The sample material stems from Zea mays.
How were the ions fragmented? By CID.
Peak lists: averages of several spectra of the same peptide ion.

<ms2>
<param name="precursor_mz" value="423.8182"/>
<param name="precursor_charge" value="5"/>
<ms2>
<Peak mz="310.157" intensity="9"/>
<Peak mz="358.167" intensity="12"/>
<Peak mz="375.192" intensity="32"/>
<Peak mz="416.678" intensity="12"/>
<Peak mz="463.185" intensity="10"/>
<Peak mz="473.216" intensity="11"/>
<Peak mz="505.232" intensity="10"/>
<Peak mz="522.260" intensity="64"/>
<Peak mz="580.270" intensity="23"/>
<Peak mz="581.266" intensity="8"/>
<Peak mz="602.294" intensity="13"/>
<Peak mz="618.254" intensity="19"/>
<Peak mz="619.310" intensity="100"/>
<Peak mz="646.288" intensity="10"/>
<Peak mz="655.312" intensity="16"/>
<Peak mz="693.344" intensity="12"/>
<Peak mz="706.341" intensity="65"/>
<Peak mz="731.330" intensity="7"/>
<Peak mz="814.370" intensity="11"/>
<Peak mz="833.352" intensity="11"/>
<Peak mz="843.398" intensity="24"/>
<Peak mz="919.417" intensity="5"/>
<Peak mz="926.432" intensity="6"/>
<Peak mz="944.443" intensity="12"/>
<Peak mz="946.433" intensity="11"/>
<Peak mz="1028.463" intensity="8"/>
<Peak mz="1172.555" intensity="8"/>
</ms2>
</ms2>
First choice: LIDVHEVHDITHSPFAER - fairly high, 90%
Molecular formula: C94H143N27O29
Calculated mass: 2114.0545 Da
Explained intensity: 68%
Peak annotations: 619.310 y5, 706.341 y6, 522.260 y4, 375.192 y3, 843.398 y7, 655.312 y11^2, 944.443 y8, 358.167 y3-NH3, 505.232 y4-NH3, 310.157 y5^2, 1172.555 y10, 926.432 y8-H2O